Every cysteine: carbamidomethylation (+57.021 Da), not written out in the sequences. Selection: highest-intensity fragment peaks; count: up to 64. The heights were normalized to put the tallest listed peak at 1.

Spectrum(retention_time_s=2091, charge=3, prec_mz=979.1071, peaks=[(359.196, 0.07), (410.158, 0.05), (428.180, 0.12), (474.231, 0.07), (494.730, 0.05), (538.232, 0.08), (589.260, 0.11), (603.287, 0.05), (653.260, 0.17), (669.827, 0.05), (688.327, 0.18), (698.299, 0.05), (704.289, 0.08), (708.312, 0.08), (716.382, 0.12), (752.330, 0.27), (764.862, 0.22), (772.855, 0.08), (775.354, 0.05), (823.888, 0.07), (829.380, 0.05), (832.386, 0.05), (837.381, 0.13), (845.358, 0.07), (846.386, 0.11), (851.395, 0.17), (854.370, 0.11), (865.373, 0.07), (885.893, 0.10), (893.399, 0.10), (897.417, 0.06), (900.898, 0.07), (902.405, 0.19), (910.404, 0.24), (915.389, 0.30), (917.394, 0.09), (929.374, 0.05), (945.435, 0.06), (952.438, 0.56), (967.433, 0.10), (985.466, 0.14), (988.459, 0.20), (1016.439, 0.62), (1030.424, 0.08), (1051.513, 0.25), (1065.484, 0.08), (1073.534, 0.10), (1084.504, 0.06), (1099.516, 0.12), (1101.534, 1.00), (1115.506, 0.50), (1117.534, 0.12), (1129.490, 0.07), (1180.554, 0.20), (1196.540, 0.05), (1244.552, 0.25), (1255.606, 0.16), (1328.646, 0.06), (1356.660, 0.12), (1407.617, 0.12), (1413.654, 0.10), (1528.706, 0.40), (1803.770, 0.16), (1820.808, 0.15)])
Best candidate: none found
Neutral mass: 2934.299 Da

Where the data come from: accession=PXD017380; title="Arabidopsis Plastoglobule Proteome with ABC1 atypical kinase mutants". The sample was prepared from Arabidopsis thaliana. Recorded for this sample: strain: Col-0; time: 2.5 weeks growth; medium: soil, 16 hour photoperiod. Protein digestion was performed with trypsin. Instrument for these spectra: Q Exactive.